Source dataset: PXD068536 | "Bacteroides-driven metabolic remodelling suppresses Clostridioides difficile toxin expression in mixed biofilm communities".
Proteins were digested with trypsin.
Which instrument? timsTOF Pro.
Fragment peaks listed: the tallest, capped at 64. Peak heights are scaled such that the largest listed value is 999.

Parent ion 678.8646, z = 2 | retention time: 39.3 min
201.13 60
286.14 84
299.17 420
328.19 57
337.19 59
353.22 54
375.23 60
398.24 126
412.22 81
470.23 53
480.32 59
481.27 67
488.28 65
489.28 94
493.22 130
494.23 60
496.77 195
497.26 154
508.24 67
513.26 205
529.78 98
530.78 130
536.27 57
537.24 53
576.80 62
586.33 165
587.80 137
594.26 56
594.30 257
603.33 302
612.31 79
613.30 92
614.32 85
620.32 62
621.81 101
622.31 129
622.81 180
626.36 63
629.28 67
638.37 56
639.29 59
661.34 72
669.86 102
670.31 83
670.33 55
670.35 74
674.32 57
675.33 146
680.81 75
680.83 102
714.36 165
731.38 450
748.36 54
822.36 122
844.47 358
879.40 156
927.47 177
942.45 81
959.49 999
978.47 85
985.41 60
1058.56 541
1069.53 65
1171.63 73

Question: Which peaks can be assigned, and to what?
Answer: 299.17 b3+, 328.19 internal-LVD, 375.23 y3+, 398.24 b4+, 489.28 y4+, 513.26 b5+, 529.78 y9++, 586.33 y10++, 603.33 y5+, 626.36 b6+, 669.86 prec-H2O++, 670.35 prec-NH3++, 714.36 y6-NH3+, 731.38 y6+, 844.47 y7+, 942.45 y8-NH3+, 959.49 y8+, 1058.56 y9+, 1171.63 y10+

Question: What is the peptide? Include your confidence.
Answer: NALVDIQNNISR
Conf.: very high, 99%

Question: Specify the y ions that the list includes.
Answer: y3, y4, y5, y6, y7, y8, y9 and y10.

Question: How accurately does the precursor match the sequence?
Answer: Computed m/z 678.8651, giving -0.8 ppm error.

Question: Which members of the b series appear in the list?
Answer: b3, b4, b5 and b6.